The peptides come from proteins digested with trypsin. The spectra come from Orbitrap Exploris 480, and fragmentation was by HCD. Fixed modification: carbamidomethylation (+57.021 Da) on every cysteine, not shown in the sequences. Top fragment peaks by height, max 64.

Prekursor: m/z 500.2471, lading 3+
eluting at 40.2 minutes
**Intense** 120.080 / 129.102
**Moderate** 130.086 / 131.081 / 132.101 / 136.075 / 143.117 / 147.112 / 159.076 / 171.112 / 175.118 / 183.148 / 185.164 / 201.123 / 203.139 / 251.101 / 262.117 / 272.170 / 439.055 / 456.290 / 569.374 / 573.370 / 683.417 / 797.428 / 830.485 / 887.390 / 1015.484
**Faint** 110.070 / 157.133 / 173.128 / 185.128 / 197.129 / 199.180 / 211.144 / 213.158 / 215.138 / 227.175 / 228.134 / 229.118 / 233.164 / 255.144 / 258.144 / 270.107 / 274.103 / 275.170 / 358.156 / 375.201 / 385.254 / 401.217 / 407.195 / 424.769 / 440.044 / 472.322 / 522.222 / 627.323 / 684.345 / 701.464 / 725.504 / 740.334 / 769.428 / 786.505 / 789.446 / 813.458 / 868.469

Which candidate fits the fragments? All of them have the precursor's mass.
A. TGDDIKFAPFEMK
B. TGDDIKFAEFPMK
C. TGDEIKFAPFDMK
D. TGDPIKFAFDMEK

The answer is D, TGDPIKFAFDMEK.

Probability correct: 0.99
Assignments: 120.080 -> imm(F) | 129.102 -> y1-18 | 130.086 -> y1-17 | 131.081 -> a2 | 147.112 -> y1 | 159.076 -> b2 | 258.144 -> y2-18 | 270.107 -> internal GDP | 274.103 -> b3 | 407.195 -> y3 | 522.222 -> y4 | 740.334 -> y6 | 887.390 -> y7 | 1015.484 -> y8